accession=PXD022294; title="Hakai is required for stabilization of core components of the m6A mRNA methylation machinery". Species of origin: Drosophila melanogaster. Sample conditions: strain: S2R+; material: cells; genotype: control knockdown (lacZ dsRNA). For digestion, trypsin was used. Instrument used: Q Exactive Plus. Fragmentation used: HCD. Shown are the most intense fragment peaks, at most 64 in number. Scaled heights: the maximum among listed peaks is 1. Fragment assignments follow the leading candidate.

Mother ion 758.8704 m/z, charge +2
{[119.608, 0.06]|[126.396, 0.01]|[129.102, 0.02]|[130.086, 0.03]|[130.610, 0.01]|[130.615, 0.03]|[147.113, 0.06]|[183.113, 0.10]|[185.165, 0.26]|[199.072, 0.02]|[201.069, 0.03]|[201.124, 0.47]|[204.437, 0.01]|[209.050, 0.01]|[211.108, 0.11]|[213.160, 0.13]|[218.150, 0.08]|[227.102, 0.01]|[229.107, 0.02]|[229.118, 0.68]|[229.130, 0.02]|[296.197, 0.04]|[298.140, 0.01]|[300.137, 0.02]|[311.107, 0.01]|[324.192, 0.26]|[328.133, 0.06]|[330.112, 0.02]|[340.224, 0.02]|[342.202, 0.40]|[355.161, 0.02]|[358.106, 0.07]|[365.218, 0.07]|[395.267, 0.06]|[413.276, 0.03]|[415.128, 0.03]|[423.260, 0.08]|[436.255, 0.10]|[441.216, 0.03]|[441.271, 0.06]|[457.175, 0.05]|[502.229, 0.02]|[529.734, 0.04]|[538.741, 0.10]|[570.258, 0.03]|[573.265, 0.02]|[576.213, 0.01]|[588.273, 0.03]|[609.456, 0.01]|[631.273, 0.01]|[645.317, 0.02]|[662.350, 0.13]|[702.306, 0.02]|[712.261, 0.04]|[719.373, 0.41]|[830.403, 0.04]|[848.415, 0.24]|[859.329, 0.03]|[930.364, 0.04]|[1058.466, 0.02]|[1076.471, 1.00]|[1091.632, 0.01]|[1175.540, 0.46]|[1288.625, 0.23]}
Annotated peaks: {"y9": 1076.47, "b2": 229.12, "a2": 201.12, "y10": 1175.54, "y7": 719.37, "b3": 342.20, "b3-H2O": 324.19, "internal VL-CO": 185.17, "y8": 848.42, "y11": 1288.63, "y6": 662.35, "internal VL": 213.16, "b2-H2O": 211.11, "y4": 436.26, "y9²⁺": 538.74, "b4-H2O": 423.26, "y2": 218.15, "y3": 365.22, "internal C(nem)E": 358.11, "y1": 147.11, "internal VC(nem)": 328.13, "b4": 441.27, "internal VC(nem)E": 457.18, "y8-H2O": 830.40, "y9-H2O²⁺": 529.73, "y10²⁺": 588.27, "internal C(nem)EG": 415.13, "internal LVC(nem)": 441.22, "a4": 413.28, "y1-NH3": 130.09, "internal LVC(nem)E": 570.26, "internal C(nem)E-CO": 330.11, "y9-H2O": 1058.47, "y1-H2O": 129.10, "internal VC(nem)-CO": 300.14, "internal GPEA": 355.16, "internal PE": 227.10, "internal PEA": 298.14}
Leading candidate: EVLVC(nem)EGPEAFAK, very strong
Mods: N-ethylmaleimide on C5
Calculated mass: 1515.7279 Da
Share of listed intensity explained: 89%
Neutral mass: 1515.726 Da